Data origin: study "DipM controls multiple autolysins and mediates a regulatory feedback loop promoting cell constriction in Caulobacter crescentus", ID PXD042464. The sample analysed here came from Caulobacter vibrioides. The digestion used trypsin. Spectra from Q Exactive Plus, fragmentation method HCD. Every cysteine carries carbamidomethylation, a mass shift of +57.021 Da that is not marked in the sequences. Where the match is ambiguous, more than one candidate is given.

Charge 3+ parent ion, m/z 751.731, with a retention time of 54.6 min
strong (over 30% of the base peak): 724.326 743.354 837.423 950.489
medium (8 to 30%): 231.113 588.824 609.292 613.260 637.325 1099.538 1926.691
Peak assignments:
ion	m/z
y7+	837.423
y6+	724.326
y8+	950.489
y5+	609.292
Sequence: DKDYIVKGGEVVLIDEFTGR - possible, 60%